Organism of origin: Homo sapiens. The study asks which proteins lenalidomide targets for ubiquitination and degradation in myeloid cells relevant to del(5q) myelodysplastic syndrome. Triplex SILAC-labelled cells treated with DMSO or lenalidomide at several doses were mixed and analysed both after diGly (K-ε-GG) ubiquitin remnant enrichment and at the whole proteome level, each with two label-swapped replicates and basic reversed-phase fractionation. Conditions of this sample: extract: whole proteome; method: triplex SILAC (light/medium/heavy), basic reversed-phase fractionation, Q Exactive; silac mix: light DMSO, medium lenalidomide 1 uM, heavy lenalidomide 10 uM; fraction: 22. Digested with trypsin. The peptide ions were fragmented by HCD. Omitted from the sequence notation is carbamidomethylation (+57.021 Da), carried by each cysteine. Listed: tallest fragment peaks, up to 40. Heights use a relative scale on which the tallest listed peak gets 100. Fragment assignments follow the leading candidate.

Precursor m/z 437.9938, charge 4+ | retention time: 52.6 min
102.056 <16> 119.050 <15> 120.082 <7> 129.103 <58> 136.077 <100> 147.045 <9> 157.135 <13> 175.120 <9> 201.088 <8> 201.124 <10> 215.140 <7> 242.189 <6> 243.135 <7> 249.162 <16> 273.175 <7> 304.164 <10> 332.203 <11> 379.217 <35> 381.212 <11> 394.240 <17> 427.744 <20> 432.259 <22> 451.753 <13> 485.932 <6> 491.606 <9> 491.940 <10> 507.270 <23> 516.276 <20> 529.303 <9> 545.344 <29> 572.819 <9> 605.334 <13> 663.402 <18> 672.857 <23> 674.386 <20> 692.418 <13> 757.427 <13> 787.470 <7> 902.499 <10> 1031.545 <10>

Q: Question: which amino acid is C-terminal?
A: Arginine, R.

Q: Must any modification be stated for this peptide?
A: Modifications to report: none.

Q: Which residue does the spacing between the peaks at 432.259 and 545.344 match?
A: The separation is 113.085, consistent with leucine or isoleucine (L/I) at residue mass 113.084.

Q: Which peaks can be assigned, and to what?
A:
  175.120 y1
  304.164 y2
  432.259 y3
  545.344 y4
  273.175 y4++
  674.386 y5
  787.470 y6
  394.240 y6++
  902.499 y7
  451.753 y7++
  1031.545 y8
  516.276 y8++
  572.819 y9++
  672.857 y11++
  491.606 y12+++
  529.303 y13+++
  605.334 b5
  507.270 y8-H2O++
  249.162 a2
  201.088 int. AE
  215.140 int. EI-CO
  242.189 int. LK
  243.135 int. EI
  102.056 imm(E)
  136.077 imm(Y)
  491.940 y12+++ M+1

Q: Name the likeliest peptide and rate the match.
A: YLKAEIEDLELKER [0.99]

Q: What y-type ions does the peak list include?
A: y1, y2, y3, y4, y5, y6, y7, y8, y9, y11, y12 and y13.

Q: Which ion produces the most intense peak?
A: For m/z 136.077, the assignment is imm(Y): the immonium ion of tyrosine.

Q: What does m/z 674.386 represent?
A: m/z 674.386 is y5: the last 5 residues (ELKER), charge 1+.